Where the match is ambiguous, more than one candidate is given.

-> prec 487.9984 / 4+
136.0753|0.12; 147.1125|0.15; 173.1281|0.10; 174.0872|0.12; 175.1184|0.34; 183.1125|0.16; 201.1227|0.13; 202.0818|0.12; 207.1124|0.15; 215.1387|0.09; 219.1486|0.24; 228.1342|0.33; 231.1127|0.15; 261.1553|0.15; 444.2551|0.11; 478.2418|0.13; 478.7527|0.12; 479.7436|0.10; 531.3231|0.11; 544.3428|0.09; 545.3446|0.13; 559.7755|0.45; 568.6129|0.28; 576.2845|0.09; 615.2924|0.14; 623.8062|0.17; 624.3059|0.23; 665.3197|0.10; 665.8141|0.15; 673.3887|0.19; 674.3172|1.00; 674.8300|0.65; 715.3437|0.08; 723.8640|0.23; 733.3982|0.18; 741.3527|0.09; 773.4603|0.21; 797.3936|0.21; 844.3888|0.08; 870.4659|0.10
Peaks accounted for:
175.1184 y1 +R
478.2418 y8²⁺
559.7755 y9²⁺ +Y
623.8062 y10²⁺ +Q
674.3172 y11²⁺ +T
723.8640 y12²⁺ +V
797.3936 y13²⁺ +F
228.1342 b3 +GAV
615.2924 y10-NH3²⁺
665.8141 y11-NH3²⁺
715.3437 y12-NH3²⁺
665.3197 b12-NH3²⁺
173.1281 int(VT-CO)
183.1125 int(VT-H2O)
201.1227 int(VT)
136.0753 imm. Y
624.3059 y10²⁺ M+1
Peptide candidates:
- GAVQFVTQYQHSSGQRR (99%)
Mods: none; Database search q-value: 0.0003; Species: Mus musculus; Stretches of unproven order: G1-V3, Q10-R16

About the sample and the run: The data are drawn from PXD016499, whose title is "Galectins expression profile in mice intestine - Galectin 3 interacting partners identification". This sample is of Mus musculus origin. The enzyme used for digestion was trypsin. Fragmentation = HCD.